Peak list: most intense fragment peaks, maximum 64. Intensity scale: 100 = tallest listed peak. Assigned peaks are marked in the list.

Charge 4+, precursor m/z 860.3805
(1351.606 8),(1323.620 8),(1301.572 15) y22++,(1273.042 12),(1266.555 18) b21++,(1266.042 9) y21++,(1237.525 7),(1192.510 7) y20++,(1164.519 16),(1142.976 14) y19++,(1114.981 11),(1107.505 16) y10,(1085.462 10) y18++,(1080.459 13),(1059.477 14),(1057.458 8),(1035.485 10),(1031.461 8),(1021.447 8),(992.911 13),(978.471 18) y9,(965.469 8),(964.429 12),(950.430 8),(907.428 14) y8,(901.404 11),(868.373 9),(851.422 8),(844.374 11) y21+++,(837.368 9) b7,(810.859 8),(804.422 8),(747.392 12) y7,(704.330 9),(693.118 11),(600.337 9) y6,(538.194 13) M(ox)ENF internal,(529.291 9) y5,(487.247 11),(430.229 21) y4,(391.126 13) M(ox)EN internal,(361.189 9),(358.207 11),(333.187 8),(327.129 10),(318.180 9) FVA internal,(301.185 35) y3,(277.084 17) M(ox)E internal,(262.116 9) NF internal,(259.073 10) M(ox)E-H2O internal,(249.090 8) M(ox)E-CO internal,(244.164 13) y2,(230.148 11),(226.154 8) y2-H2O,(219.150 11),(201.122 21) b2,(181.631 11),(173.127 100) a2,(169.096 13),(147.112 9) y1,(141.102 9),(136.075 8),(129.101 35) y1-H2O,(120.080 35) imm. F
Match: TVM(ox)ENFVAFVDKC(cam)C(cam)AADDK(glut)EAC(cam)FAVEGPK (moderate) or TVM(ox)ENFVAFVDK(glut)C(cam)C(cam)AADDKEAC(cam)FAVEGPK (very weak)
Source protein: Albumin (ALB, P02769) | Residues: 569-597 | Organism: Bos taurus

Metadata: The sample was taken from Mus musculus. Sample conditions: material: keratinocytes; genotype: Cre-inducible TurboID-MAP3K1 transgenic. Enzyme used for proteolysis: trypsin. Recorded with HCD fragmentation (instrument: Orbitrap Eclipse).